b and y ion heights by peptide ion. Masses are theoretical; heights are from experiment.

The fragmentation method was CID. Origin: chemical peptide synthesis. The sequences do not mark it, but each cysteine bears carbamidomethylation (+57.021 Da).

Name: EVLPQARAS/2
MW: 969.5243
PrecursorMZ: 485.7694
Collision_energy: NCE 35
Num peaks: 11
229.118 13 b2
315.172 100 y6 2+
333.188 7 y3
342.202 12 b3
371.714 21 y7 2+
397.730 3 b7 2+
404.225 9 y4
433.248 7 b8 2+
532.284 4 y5
629.337 62 y6
742.421 10 y7

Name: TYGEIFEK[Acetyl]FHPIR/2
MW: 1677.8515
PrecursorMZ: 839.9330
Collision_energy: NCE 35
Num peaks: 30
265.118 3 b2
288.203 6 y2
322.140 3 b3
385.256 78 y3
451.182 10 b4
484.769 3 y7 2+
505.745 3 b8 2+
522.315 59 y4
558.303 9 y8 2+
564.266 5 b5
579.279 2 b9 2+
614.846 19 y9 2+
647.809 4 b10 2+
669.383 50 y5
679.367 9 y10 2+
696.335 6 b11 2+
707.878 79 y11 2+
711.335 9 b6
752.877 3 b12 2+
789.409 21 y12 2+
968.531 38 y7
1010.483 9 b8
1115.600 100 y8
1157.551 14 b9
1228.684 28 y9
1294.610 87 b10
1357.726 2 y10
1391.663 4 b11
1414.748 13 y11
1504.747 17 b12

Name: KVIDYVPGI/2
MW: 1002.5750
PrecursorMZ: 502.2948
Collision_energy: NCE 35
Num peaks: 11
286.176 86 y3
341.255 5 b3
385.245 34 y4
408.237 4 b7 2+
436.747 5 b8 2+
456.282 3 b4
548.308 1 y5
619.345 31 b5
663.335 3 y6
718.413 100 b6
872.488 6 b8

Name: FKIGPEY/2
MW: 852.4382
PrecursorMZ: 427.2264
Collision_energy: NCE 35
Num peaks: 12
182.081 26 y1
276.171 61 b2
311.124 2 y2
336.689 5 b6 2+
389.255 12 b3
408.177 27 y3
446.276 10 b4
465.198 15 y4
543.329 2 b5
578.282 100 y5
672.372 51 b6
706.377 10 y6

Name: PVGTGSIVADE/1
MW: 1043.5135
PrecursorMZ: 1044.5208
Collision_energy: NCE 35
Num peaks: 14
355.198 3 b4
412.219 4 b5
433.193 3 y4
499.251 6 b6
546.277 2 y5
612.335 18 b7
633.309 2 y6
690.330 3 y7
711.404 41 b8
782.441 33 b9
791.378 5 y8
848.400 38 y9
897.468 100 b10
947.468 4 y10

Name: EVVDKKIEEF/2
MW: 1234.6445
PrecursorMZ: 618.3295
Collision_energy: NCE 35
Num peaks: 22
229.118 14 b2
295.129 6 y2
328.187 2 b3
397.226 16 y6 2+
406.747 4 b7 2+
424.171 3 y3
443.214 8 b4
454.740 12 y7 2+
471.269 6 b8 2+
504.274 100 y8 2+
535.790 42 b9 2+
537.255 5 y4
553.808 34 y9 2+
571.309 4 b5
665.350 23 y5
699.404 6 b6
793.445 55 y6
812.488 14 b7
908.472 37 y7
941.530 19 b8
1007.541 37 y8
1070.573 3 b9

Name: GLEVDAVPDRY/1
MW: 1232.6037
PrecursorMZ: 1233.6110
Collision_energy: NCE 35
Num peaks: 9
550.262 8 y4
585.288 3 b6
649.330 3 y5
684.356 3 b7
720.367 100 y6
835.394 3 y7
934.463 26 y8
1052.537 20 b10
1063.505 3 y9